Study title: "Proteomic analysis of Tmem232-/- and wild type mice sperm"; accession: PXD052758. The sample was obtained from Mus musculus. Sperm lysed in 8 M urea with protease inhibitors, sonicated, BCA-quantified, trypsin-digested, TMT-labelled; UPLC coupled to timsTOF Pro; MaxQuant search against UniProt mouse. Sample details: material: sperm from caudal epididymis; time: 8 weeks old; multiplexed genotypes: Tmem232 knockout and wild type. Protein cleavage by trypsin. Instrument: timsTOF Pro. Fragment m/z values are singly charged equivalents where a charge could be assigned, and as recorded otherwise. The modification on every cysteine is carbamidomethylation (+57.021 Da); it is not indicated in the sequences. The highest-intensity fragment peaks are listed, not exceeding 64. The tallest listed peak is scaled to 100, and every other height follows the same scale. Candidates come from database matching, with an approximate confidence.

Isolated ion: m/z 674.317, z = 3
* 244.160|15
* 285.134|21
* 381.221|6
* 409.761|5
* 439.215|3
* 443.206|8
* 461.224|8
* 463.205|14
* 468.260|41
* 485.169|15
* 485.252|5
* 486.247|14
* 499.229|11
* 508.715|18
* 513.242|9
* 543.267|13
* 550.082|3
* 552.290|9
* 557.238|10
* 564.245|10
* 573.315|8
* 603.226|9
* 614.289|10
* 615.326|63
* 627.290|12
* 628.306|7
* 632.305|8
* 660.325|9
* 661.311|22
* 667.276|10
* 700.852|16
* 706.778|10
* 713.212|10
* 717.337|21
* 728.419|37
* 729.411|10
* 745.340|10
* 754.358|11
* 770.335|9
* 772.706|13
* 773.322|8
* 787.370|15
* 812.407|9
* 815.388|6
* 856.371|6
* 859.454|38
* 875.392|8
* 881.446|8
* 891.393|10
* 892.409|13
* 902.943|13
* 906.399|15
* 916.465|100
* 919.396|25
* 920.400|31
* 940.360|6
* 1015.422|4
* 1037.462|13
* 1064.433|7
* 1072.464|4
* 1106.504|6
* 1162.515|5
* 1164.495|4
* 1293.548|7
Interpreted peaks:
b2	285.134
y3	381.221
y4	468.260
int. LFSH	485.252
y9-NH3^2	543.267
y5	615.326
b5	660.325
b6	717.337
y6	728.419
y7	859.454
y8	916.465
b8	919.396
b10	1162.515
b11	1293.548
ID: FHDFLGN(deam)SWGMLFSHPK, strong
Modified residues: deamidation on N7
Formula: C96H129N23O24S
Theoretical neutral mass: 2019.9302 Da
Cleavages seen: 10 of 16
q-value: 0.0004
Source protein: Peroxiredoxin-6 (Prdx6b, Q8BG37)
Position in protein: 25-41
Taxon: Mus musculus
Neutral mass: 2019.929 Da
Residues whose order the peaks leave open: F1-H2, D3-L5, N7-S8, H15-K17